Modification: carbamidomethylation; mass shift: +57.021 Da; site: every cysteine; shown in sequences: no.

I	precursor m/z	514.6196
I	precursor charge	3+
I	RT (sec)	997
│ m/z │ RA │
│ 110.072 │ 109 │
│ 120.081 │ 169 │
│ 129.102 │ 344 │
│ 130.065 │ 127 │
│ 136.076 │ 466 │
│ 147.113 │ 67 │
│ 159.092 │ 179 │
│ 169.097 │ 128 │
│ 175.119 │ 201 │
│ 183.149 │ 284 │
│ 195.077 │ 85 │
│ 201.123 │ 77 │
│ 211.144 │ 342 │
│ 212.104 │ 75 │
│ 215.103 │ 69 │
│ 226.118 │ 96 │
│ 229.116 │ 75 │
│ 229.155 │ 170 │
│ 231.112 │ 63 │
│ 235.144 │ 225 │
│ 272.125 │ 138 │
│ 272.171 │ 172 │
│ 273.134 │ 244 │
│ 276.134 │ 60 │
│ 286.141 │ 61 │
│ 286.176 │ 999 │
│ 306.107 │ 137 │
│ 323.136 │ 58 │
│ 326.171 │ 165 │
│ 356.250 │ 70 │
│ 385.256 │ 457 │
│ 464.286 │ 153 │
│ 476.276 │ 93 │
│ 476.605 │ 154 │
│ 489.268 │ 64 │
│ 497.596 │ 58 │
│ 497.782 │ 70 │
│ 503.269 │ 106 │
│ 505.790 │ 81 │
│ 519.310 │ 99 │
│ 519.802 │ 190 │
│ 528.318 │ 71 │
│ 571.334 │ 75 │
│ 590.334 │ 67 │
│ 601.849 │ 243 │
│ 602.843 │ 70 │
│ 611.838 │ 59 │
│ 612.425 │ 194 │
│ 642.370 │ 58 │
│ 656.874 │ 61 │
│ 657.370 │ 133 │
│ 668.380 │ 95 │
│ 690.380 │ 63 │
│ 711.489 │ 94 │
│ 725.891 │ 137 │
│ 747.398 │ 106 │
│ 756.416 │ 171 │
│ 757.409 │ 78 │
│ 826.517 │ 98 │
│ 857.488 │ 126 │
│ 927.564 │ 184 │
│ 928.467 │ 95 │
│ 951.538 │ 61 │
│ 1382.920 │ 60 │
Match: NPQFQTDVVKPLR
Probability correct: 99%
Elemental formula: C69H112N20O20
Calculated monoisotopic mass: 1540.8362 Da
Error: +0.5 ppm
Protein match: Translation initiation factor RLI1 (RLI1, Q03195)
Residues: 444-456
Observed mass: 1540.837 Da
Annotated peaks: F immonium 120.081; y1 175.119; b2-NH3 195.077; b2 212.104; b3-NH3 323.136; y6^2+ 356.250; y3 385.256; y8^2+ 464.286; y12^3+ 476.605; y9-H2O^2+ 519.310; y9-NH3^2+ 519.802; y9^2+ 528.318; y10^2+ 601.849; y5 612.425; y11-H2O^2+ 656.874; y11-NH3^2+ 657.370; y6 711.489; y7 826.517; y8 927.564

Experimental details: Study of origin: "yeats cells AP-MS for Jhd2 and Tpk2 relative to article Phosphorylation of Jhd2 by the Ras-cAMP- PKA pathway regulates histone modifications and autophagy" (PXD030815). Biological source: Saccharomyces cerevisiae. Sample conditions: material: affinity-purified protein complexes from cell lysate; medium: YPD rich medium; time: grown to OD600 1.0; extract: anti-FLAG or IgG bead affinity purification, on-bead trypsin digest. The protein sample was treated with trypsin for digestion. Fragmentation by HCD; spectra measured on Q Exactive HF.